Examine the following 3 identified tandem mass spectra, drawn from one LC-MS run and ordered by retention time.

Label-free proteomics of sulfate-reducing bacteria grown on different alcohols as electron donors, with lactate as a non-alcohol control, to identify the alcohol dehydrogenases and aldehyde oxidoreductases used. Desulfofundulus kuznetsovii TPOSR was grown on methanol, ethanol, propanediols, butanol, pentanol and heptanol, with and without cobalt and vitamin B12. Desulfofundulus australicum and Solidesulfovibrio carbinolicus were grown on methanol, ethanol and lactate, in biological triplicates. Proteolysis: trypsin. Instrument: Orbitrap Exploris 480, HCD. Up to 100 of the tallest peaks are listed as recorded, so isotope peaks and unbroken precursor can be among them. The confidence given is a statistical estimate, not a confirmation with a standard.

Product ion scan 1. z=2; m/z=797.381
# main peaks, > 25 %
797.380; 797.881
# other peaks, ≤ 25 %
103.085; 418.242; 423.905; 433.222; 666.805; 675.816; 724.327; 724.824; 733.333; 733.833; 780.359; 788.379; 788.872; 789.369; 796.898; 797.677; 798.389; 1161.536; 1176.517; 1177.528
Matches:
1) RFEPNMAQSDRDK (0.90)
PTMs: none
Protein match: Glycerol kinase (glpK, A0A4P6I2I3)
Assignments: 418.24 (y3), 433.22 (b3), 666.81 (b11++), 724.33 (b12++), 724.82 (b12++ 13C), 788.38 (precursor-H2O++), 788.87 (precursor-NH3++), 789.37 (precursor-NH3++ 13C), 797.38 (precursor++), 797.88 (precursor++ 13C), 798.39 (precursor++ 13C2), 1161.54 (y10), 1176.52 (b10), 1177.53 (b10 13C)

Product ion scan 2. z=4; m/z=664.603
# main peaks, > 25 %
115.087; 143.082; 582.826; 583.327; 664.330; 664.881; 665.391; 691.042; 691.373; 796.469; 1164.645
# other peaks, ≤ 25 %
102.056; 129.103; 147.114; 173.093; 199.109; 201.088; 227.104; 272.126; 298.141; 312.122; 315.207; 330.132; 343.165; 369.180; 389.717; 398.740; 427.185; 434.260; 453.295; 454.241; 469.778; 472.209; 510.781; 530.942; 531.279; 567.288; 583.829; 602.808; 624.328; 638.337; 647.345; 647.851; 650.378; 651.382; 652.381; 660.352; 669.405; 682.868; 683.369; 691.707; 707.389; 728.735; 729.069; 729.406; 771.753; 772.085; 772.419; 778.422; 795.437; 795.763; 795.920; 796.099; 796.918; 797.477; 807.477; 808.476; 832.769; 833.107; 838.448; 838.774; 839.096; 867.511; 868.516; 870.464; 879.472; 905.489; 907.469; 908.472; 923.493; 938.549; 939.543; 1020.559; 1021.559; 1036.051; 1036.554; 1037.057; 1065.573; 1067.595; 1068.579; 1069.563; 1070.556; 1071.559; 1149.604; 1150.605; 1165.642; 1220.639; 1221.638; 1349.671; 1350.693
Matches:
1) AAEAELPGRGLPEAEPEAAPERVPAK (0.99)
PTMs: none
Protein match: Peptidoglycan-binding protein (C3Y92_06160, A0A4P6HJ27)
Assignments: 102.06 (E immonium), 115.09 (a2), 129.10 (y1-H2O), 143.08 (b2), 147.11 (y1), 173.09 (internal AE-CO), 199.11 (internal PE-CO), 201.09 (internal AE), 227.10 (internal PE), 272.13 (b3), 298.14 (internal PEA), 312.12 (internal EAE-H2O), 315.21 (y3), 330.13 (internal EAE), 343.17 (b4), 369.18 (internal PEAA), 398.74 (y7++), 427.19 (internal PEAE), 434.26 (y8++), 454.24 (internal APER), 469.78 (y9++), 472.21 (b5), 530.94 (y15+++), 531.28 (y15+++ 13C), 567.29 (b6-H2O), 582.83 (y11++), 583.33 (y11++ 13C), 583.83 (y11++ 13C2), 638.34 (y12-H2O++), 647.35 (y12++), 647.85 (y12++ 13C), 660.35 (precursor-NH3++++), 682.87 (y13++), 683.37 (y13++ 13C), 691.04 (y20+++), 691.37 (y20+++ 13C), 691.71 (y20+++ 13C2), 728.74 (y21+++), 729.07 (y21+++ 13C), 729.41 (y21+++ 13C2), 771.75 (y22+++), 772.09 (y22+++ 13C), 772.42 (y22+++ 13C2), 795.44 (y23+++), 795.92 (y15++), 796.47 (y7), 797.48 (y7 13C), 838.45 (y24+++), 867.51 (y8), 868.52 (y8 13C), 938.55 (y9), 1036.05 (y20++), 1036.55 (y20++ 13C), 1037.06 (y20++ 13C2), 1065.57 (b11), 1067.60 (y10), 1164.65 (y11), 1165.64 (y11 13C)

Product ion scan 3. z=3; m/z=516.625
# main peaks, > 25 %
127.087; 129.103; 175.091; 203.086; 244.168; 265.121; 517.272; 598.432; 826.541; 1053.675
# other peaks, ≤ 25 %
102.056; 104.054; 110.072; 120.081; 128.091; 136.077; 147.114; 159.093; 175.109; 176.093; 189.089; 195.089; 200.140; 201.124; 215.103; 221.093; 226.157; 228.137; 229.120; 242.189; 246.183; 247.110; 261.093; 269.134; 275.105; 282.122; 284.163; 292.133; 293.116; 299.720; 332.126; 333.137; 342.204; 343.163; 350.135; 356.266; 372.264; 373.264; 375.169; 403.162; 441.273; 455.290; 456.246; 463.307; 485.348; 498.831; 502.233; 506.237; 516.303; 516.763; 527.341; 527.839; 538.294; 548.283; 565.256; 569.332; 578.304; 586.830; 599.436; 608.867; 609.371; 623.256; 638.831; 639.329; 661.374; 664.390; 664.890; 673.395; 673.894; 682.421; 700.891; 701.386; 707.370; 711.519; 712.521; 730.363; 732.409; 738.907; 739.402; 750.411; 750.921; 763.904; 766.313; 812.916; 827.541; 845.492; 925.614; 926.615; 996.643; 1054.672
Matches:
1) AMEYGAVDIILKPK (0.99)
PTMs: none
Protein match: Protein-glutamate methylesterase/protein-glutamine glutaminase (cheB, A0A4P6I1W9)
Assignments: 102.06 (E immonium), 104.05 (M immonium), 129.10 (y1-H2O), 136.08 (Y immonium), 147.11 (y1), 175.09 (a2), 176.09 (a2 13C), 201.12 (internal DI-CO), 203.09 (b2), 215.10 (internal VD), 221.09 (internal YG), 226.16 (y2-H2O), 228.14 (internal GAV), 229.12 (internal DI), 242.19 (internal LK), 244.17 (y2), 261.09 (internal ME), 265.12 (internal EY-CO), 275.11 (internal EY-H2O), 292.13 (internal YGA), 293.12 (internal EY), 299.72 (y5++), 332.13 (b3), 342.20 (internal DII), 343.16 (internal GAVD), 350.14 (internal EYG), 356.27 (y6++), 372.26 (y3), 373.26 (y3 13C), 441.27 (internal VDII), 455.29 (internal DIIL), 463.31 (y8++), 485.35 (y4), 498.83 (y9++), 527.34 (y10++), 527.84 (y10++ 13C), 598.43 (y5), 599.44 (y5 13C), 608.87 (y11++), 609.37 (y11++ 13C), 623.26 (b6), 664.39 (y12-H2O++), 664.89 (y12-H2O++ 13C), 673.40 (y12++), 673.89 (y12++ 13C), 701.39 (b13++), 711.52 (y6), 712.52 (y6 13C), 738.91 (y13++), 739.40 (y13++ 13C), 826.54 (y7), 827.54 (y7 13C), 925.61 (y8), 926.62 (y8 13C), 996.64 (y9), 1053.68 (y10), 1054.67 (y10 13C)